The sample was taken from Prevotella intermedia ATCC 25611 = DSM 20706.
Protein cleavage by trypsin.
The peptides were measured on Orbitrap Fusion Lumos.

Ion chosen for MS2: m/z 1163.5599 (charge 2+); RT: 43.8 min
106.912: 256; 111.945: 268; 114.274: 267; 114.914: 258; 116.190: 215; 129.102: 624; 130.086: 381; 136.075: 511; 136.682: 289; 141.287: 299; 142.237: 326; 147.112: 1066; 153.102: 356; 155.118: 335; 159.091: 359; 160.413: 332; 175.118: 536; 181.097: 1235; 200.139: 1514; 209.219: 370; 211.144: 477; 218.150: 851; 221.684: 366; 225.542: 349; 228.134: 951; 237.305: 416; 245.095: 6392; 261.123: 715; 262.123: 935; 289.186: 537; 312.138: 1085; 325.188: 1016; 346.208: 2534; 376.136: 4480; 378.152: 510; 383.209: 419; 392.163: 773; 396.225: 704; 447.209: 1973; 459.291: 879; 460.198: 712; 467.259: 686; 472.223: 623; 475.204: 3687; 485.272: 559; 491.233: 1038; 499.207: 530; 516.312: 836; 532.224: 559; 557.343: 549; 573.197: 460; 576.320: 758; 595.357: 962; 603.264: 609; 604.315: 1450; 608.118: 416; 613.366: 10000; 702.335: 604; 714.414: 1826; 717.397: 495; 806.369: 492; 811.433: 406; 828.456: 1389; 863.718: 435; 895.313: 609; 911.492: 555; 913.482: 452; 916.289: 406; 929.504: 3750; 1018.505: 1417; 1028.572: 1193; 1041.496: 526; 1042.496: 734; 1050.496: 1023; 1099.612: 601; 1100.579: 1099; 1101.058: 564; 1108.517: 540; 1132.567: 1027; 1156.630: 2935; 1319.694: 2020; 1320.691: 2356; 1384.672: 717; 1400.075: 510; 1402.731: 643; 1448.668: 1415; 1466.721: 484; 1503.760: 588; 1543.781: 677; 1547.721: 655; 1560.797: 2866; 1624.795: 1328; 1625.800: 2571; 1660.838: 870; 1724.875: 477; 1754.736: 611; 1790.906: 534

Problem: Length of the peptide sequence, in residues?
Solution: 23 residues.

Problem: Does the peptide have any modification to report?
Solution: Yes, it bears oxidation on M4 and oxidation on M9.

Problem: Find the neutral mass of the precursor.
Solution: 2325.105 Da = 2 × (m/z − 1.00728).

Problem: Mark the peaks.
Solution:
147.112 y_1 +K
218.150 y_2 +A
289.186 y_3 +A
346.208 y_4 +G
459.291 y_5 +L
516.312 y_6 +G
613.366 y_7 +P
714.414 y_8 +T
828.456 y_9 +N
929.504 y_10 +T
1028.572 y_11 +V
1099.612 y_12 +A
1156.630 y_13 +G
1319.694 y_14 +Y
1466.721 y_15 +M[Oxidation]
1624.795 y_17 +GT
228.134 b_2 +NL
325.188 b_3 +P
472.223 b_4 +M[Oxidation]
603.264 b_5 +M
702.335 b_6 +V
129.102 y_1-H2O
130.086 y_1-NH3
811.433 y_9-NH3
911.492 y_10-H2O
1402.731 y_15-CH4SO
1560.797 y_17-CH4SO
1790.906 y_19-CH4SO
1041.496 y_21-NH3++
200.139 a_2
376.136 int(PM[Oxidation]M)
378.152 int(M[Oxidation]MV)
396.225 int(PGLGA)
467.259 int(PGLGAA)
475.204 int(PM[Oxidation]MV)
532.224 int(PM[Oxidation]MVG)
136.075 Imm-Y
1320.691 y_14 M+1
1625.800 y_17 M+1

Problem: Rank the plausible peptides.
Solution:
  NLPM[Oxidation]MVGTM[Oxidation]YGAVTNTPGLGAAK | very likely
  NLPMM[Oxidation]VGTM[Oxidation]YGAVTNTPGLGAAK | long shot
Too few site-determining ions to place the modification firmly.